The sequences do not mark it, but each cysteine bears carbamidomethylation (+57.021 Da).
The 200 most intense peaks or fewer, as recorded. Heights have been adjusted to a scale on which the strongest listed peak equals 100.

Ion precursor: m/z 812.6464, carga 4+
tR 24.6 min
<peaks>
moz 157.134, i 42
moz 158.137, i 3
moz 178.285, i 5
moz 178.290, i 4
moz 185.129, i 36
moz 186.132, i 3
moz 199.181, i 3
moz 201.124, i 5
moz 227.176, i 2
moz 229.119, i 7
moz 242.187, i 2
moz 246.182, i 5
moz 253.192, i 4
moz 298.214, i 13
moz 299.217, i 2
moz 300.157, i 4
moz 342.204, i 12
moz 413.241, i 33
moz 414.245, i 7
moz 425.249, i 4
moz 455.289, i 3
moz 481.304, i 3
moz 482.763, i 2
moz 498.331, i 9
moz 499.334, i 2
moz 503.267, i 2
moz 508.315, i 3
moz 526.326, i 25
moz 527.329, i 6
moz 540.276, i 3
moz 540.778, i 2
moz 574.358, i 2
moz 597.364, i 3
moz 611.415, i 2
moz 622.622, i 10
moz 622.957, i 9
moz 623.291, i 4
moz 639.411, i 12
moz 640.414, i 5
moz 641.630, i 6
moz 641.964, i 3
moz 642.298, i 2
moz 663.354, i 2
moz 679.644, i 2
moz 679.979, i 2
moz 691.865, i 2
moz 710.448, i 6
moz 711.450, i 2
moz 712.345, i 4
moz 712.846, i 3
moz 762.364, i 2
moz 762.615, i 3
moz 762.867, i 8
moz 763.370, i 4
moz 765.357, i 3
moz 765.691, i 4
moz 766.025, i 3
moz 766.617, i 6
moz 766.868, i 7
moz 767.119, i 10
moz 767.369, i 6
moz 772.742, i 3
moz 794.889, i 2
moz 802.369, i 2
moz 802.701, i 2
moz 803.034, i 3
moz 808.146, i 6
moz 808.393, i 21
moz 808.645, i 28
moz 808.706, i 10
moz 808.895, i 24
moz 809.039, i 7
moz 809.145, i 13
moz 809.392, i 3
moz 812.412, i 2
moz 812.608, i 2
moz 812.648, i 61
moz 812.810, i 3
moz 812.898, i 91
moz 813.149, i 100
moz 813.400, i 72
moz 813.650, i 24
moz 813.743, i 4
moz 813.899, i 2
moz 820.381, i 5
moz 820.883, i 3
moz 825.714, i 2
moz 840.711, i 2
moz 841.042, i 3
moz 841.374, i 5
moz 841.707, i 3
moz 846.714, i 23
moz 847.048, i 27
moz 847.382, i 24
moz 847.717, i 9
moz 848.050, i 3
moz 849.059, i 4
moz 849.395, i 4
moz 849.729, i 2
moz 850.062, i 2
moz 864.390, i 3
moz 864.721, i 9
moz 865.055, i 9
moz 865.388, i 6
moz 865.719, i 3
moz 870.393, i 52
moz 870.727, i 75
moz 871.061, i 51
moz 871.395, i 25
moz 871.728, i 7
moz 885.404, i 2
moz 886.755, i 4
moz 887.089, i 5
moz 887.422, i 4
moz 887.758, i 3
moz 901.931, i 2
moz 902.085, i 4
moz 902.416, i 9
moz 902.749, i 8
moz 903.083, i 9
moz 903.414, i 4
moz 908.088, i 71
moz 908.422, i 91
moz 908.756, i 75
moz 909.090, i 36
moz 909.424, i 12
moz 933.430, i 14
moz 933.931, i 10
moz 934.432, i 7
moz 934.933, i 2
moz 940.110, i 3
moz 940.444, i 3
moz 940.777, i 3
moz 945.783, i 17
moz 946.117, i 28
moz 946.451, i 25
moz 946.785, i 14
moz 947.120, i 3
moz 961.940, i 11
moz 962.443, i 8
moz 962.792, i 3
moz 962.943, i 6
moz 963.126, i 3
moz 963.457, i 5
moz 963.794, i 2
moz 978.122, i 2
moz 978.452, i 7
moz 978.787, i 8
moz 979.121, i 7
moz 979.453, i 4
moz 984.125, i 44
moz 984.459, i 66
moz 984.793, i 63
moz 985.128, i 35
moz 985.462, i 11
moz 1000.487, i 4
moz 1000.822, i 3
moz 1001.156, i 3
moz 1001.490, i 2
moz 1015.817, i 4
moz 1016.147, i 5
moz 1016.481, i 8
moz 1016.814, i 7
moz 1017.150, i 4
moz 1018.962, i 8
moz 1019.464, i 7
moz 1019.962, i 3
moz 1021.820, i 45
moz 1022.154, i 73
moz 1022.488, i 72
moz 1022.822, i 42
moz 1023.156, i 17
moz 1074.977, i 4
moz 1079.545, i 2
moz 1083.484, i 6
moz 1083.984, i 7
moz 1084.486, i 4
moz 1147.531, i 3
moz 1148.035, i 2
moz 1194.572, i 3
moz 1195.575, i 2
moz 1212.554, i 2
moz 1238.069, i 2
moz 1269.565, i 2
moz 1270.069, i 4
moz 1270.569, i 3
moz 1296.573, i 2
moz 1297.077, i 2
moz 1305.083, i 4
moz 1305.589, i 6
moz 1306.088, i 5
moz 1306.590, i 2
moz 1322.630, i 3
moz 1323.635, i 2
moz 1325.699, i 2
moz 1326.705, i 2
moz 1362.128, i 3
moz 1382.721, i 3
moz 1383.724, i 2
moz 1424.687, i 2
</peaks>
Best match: ALLDILADEKENGPEDTTQDDDM(+15.99)KQSIVK
Estimated confidence: firm
Mods: oxidation on M23; Elemental formula: C135H223N35O55S; Monoisotopic mass: 3246.5449 Da; Intensity explained: 85%; Bonds covered: 22 of 28; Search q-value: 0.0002; From protein: RNA polymerase sigma factor RpoS (rpoS, P13445); Measured neutral mass: 3246.556 Da
Annotated peaks: a2 = 157.134, a2 isotope = 158.137, b2 = 185.129, b2 isotope = 186.132, internal LL-28 = 199.181, internal SI = 201.124, internal LL = 227.176, internal LD = 229.119, y2 = 246.182, b3 = 298.214, b3 isotope = 299.217, internal LAD = 300.157, internal LLD = 342.204, b4 = 413.241, b4 isotope = 414.245, y7^2 = 425.249, internal LLDI = 455.289, y8^2 = 482.763, a5 = 498.331, a5 isotope = 499.334, b5-18 = 508.315, b5 = 526.326, b5 isotope = 527.329, y9^2 = 540.276, y9^2 isotope = 540.778, y5 = 574.358, a6 = 611.415, y16^3 = 622.622, y16^3 isotope = 622.957, y16^3 2nd isotope = 623.291, b6 = 639.411, b6 isotope = 640.414, y17^3 = 641.630, y17^3 isotope = 641.964, y17^3 2nd isotope = 642.298, b12^2 = 663.354, y18^3 = 679.644, y18^3 isotope = 679.979, b13^2 = 691.865, b7 = 710.448, b7 isotope = 711.450, y12^2 = 712.345, y12^2 isotope = 712.846, y13^2 = 762.867, y13^2 isotope = 763.370, y20^3 = 765.357, y20^3 isotope = 765.691, y20^3 2nd isotope = 766.025, y27^4 = 766.617, y27^4 isotope = 766.868, y27^4 2nd isotope = 767.119, y27^4 3rd isotope = 767.369, y28^4 = 794.889, p-18^4 = 808.146, p-17^4 = 808.393, p-17^4 isotope = 808.645, p-17^4 2nd isotope = 808.895, p-17^4 3rd isotope = 809.145, p^4 = 812.648, p^4 isotope = 812.898, p^4 2nd isotope = 813.149, p^4 3rd isotope = 813.400, y14^2 = 820.381, y14^2 isotope = 820.883, y22^3 = 846.714, y22^3 isotope = 847.048, y22^3 2nd isotope = 847.382, y22^3 3rd isotope = 847.717, y23^3 = 870.393, y23^3 isotope = 870.727, y23^3 2nd isotope = 871.061, y23^3 3rd isotope = 871.395, y24^3 = 908.088, y24^3 isotope = 908.422, y24^3 2nd isotope = 908.756, y24^3 3rd isotope = 909.090, y16^2 = 933.430, y16^2 isotope = 933.931, y16^2 2nd isotope = 934.432, y16^2 3rd isotope = 934.933, y25^3 = 945.783, y25^3 isotope = 946.117, y25^3 2nd isotope = 946.451, y25^3 3rd isotope = 946.785, y17^2 = 961.940, y17^2 isotope = 962.443, y17^2 2nd isotope = 962.943, y26^3 = 984.125, y26^3 isotope = 984.459, y26^3 2nd isotope = 984.793, y26^3 3rd isotope = 985.128, y18^2 = 1018.962, y18^2 isotope = 1019.464, y18^2 2nd isotope = 1019.962, y27^3 = 1021.820, y27^3 isotope = 1022.154, y27^3 2nd isotope = 1022.488, y27^3 3rd isotope = 1022.822, y19-17^2 = 1074.977, y9 = 1079.545, y19^2 = 1083.484, y19^2 isotope = 1083.984, y19^2 2nd isotope = 1084.486, y20^2 = 1147.531, y20^2 isotope = 1148.035, y10 = 1194.572, y10 isotope = 1195.575, y22^2 = 1269.565, y22^2 isotope = 1270.069, y22^2 2nd isotope = 1270.569, y23-17^2 = 1296.573, y23-17^2 isotope = 1297.077, y23^2 = 1305.083, y23^2 isotope = 1305.589, y23^2 2nd isotope = 1306.088, y23^2 3rd isotope = 1306.590, y11 = 1322.630, y11 isotope = 1323.635, b12 = 1325.699, b12 isotope = 1326.705, b13 = 1382.721, b13 isotope = 1383.724

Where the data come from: The analysed material came from Escherichia coli. Sample details: fraction: peptide SEC fraction 6. The protease here was trypsin. Recorded with HCD fragmentation (instrument: Orbitrap Fusion Lumos).